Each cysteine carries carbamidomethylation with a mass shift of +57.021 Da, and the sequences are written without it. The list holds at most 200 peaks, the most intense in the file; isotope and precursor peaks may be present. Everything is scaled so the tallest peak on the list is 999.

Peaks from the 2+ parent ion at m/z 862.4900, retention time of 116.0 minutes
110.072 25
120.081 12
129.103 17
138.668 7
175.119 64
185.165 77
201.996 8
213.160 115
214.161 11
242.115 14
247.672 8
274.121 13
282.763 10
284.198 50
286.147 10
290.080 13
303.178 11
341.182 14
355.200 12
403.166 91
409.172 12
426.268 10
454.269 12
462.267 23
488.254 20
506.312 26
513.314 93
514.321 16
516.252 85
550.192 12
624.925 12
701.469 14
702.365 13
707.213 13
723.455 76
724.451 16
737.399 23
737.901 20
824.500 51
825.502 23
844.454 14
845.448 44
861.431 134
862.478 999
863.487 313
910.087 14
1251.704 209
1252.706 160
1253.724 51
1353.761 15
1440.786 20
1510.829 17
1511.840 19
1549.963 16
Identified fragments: y1 at 175.119, a2 at 185.165, b2 at 213.160, b2 isotope at 214.161, b3 at 284.198, y2 at 303.178, b5-H2O at 454.269, y4 at 513.314, y4 isotope at 514.321, y6 at 723.455, y7 at 824.500, y7 isotope at 825.502, y11 at 1251.704, y11 isotope at 1252.706, y14 at 1510.829, y14 isotope at 1511.840
Peptide matches:
* VIASTPTTQTPIPLQR at M+1, 0.90
Modifications: none; Formula: C76H131N21O24; Matched intensity: 32%; Cleavages seen: 8 of 15; From protein: Mannose-6-phosphate isomerase (MPI, P34949); Residues: 377-392; Measured neutral mass: 1722.965 Da (M+1 peak); Residues the ladder does not order: V1-I2, S4-T5, P6-Q9, P11-I12, P13-L14

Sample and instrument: The biological material was derived from Homo sapiens. The sample: strain: HEK293T; material: cells; method: Q Exactive, data-dependent MS/MS. The experiment used HCD for fragmentation.